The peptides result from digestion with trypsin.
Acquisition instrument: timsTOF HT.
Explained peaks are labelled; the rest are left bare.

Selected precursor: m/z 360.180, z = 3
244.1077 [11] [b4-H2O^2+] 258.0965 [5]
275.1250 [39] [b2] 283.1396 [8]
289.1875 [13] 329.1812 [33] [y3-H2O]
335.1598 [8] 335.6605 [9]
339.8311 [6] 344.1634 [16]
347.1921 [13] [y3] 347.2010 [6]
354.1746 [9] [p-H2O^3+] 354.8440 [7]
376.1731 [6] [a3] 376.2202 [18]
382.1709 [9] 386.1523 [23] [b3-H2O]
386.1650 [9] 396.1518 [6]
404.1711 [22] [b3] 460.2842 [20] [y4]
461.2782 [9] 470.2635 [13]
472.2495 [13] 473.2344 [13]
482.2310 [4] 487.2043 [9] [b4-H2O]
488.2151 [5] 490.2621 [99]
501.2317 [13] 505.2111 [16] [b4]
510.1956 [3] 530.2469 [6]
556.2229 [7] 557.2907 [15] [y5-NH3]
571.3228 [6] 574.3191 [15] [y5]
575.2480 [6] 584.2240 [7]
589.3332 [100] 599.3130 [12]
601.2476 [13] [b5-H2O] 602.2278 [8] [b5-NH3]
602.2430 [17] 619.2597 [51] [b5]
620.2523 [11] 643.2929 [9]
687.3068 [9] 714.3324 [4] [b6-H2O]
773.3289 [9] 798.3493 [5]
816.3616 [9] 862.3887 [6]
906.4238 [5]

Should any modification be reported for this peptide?
No, none to report.

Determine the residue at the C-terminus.
Residue: lysine (K).

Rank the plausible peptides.
HHETNLEAK - 98%

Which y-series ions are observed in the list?
y3, y4 and y5.

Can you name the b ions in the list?
b2, b3, b4 and b5.

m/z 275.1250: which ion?
m/z 275.1250: b2, the first 2 residues (HH), charge 1+.

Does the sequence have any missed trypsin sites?
Zero missed sites.